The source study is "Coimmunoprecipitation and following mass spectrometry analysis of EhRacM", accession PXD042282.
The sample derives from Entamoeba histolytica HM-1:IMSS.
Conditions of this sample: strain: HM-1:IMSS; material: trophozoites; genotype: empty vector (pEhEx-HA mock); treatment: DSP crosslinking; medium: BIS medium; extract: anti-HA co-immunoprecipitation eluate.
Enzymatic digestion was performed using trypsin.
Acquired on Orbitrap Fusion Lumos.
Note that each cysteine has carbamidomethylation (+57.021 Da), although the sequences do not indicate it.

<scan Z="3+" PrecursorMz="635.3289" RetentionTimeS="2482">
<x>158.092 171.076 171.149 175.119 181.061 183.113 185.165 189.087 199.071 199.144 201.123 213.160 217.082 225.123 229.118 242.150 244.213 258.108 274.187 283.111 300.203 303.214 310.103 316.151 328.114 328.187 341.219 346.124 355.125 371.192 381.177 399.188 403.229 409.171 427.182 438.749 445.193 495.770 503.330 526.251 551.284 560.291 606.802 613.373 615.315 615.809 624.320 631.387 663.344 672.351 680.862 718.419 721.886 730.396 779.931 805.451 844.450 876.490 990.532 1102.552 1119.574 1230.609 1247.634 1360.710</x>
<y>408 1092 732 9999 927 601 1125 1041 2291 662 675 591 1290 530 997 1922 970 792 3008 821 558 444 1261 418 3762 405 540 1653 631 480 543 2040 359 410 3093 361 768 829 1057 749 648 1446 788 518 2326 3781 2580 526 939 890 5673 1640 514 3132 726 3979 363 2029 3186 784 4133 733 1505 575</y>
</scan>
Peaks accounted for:
175.119: y1 +R
303.214: y2 +K
503.330: y4 +SL
631.387: y5 +Q
718.419: y6 +S
805.451: y7 +S
403.229: y7²⁺
876.490: y8 +A
438.749: y8²⁺
990.532: y9 +N
495.770: y9²⁺
1119.574: y10 +E
560.291: y10²⁺
1247.634: y11 +Q
624.320: y11²⁺
1360.710: y12 +L
680.862: y12²⁺
730.396: y13²⁺ +V
779.931: y14²⁺ +V
844.450: y15²⁺ +E
217.082: b2 +ES
346.124: b3 +E
445.193: b4 +V
158.092: y1-NH3
613.373: y5-H2O
1102.552: y10-NH3
551.284: y10-H2O²⁺
1230.609: y11-NH3
615.315: y11-H2O²⁺
615.809: y11-NH3²⁺
672.351: y12-NH3²⁺
721.886: y13-NH3²⁺
199.071: b2-H2O
328.114: b3-H2O
427.182: b4-H2O
526.251: b5-H2O
189.087: a2
171.149: internal VV-CO
183.113: internal SL-H2O
185.165: internal VL-CO
199.144: internal VV
201.123: internal SL
213.160: internal VL
229.118: internal EV
242.150: internal LQ
258.108: internal QE
316.151: internal SEV
328.187: internal EVV
341.219: internal VLQ
371.192: internal LQE
Putative IDs:
1) ESEVVLQENASSQSLKR (99%)
Calculated monoisotopic mass: 1902.9647 Da | Precursor error: +0.1 ppm | Share of listed intensity explained: 85% | Backbone bonds with an ion: 14 of 16 | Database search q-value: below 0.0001 | From protein: Aminopeptidase (EHI_008380, C4M0L4) | Position in protein: 272-288 | Measured neutral mass: 1902.965 Da | Residues the ladder does not order: E1-S2, S14-L15